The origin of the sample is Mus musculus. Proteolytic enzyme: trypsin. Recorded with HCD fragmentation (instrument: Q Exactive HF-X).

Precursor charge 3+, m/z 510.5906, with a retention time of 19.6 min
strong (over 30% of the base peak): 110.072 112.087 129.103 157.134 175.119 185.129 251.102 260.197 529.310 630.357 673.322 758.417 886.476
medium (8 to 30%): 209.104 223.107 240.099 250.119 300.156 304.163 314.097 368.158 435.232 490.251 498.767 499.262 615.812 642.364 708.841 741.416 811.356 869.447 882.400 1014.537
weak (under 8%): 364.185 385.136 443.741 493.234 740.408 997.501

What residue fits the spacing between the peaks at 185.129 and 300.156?
The separation is 115.027, consistent with aspartate (D) at residue mass 115.027.

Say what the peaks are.
y1+ (175.119); y2+ (304.163); y4+ (529.310); y5+ (630.357); y6+ (758.417); y7+ (886.476); y7++ (443.741); y8+ (1014.537); y10++ (615.812); y11++ (673.322); y12++ (708.841); b2+ (185.129); b3+ (300.156); y6-H2O+ (740.408); y7-NH3+ (869.447); y7-NH3++ (435.232); y8-NH3+ (997.501); y8-H2O++ (498.767); y8-NH3++ (499.262); b8-H2O+ (882.400); a2+ (157.134); Imm-R-NH3 (112.087)

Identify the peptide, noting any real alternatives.
LADSEQQQTPKER (99%)

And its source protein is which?
DNA-3-methyladenine glycosylase (Mpg, Q04841), residues 71 to 83.

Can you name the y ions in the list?
y1, y2, y4, y5, y6, y7, y8, y10, y11 and y12.

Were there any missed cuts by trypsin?
1, located after K11.